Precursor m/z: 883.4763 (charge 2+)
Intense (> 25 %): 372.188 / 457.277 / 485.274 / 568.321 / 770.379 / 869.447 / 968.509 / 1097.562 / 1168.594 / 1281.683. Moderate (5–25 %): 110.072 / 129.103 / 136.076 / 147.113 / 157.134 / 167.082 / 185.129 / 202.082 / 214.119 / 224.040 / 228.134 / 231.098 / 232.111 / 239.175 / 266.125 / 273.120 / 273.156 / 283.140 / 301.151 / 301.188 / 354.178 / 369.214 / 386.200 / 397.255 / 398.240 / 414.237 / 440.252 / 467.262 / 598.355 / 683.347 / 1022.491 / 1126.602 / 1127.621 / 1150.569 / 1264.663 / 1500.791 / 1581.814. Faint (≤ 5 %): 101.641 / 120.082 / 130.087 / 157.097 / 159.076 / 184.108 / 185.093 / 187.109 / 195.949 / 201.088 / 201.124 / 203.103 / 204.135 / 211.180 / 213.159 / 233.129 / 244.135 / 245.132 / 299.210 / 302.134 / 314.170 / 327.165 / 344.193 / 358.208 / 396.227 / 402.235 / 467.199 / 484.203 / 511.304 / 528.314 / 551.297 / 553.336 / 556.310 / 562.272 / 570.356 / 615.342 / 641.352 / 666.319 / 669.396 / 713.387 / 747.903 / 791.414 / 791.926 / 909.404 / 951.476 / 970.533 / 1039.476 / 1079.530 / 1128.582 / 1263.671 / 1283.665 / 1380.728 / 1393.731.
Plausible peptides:
#1 ALSGGVIAEVVSDGNHLK (0.99)
Modifications: none | Molecular formula: C76H128N22O26 | Monoisotopic mass: 1764.9370 Da | Intensity explained: 67% | Backbone bonds with an ion: 14 of 17 | Protein match: Putative NADP-dependent oxidoreductase YfmJ (yfmJ, O34812) | Residues: 70-87 | Taxon: Bacillus subtilis | Measured neutral mass: 1764.938 Da
Labelled peaks:
110.07 imm H
129.10 y1-H2O
130.09 y1-NH3
147.11 y1
157.10 internal-GV
157.13 a2
185.13 b2
187.11 internal-VS
201.09 internal-AE
201.12 internal-LS
202.08 internal-SGG
213.16 internal-VI
214.12 internal-GGV
301.15 internal-SGGV
302.13 internal-VSD
314.17 internal-IAE
358.21 a5
386.20 b5
397.26 y3
457.28 a6
467.26 b6-H2O
485.27 b6
511.30 y4
551.30 y5-NH3
568.32 y5
598.36 b7
641.35 y12^2
666.32 y6-NH3
669.40 b8
683.35 y6
747.90 y15^2
770.38 y7
791.41 y16^2
869.45 y8
951.48 y9-NH3
968.51 y9
1079.53 y10-H2O
1097.56 y10
1150.57 y11-H2O
1168.59 y11
1263.67 y12-H2O
1264.66 y12-NH3
1281.68 y12
1380.73 y13
1581.81 y16

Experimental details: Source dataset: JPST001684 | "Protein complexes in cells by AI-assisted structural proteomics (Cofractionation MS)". The sample material stems from Bacillus subtilis subsp. subtilis str. 168. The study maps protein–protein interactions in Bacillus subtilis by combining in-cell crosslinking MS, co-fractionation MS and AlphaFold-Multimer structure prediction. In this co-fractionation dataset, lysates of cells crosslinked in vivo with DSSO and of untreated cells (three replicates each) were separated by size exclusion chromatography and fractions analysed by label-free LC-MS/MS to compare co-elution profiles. Digestion enzyme: trypsin. What were the spectra measured on? Q Exactive.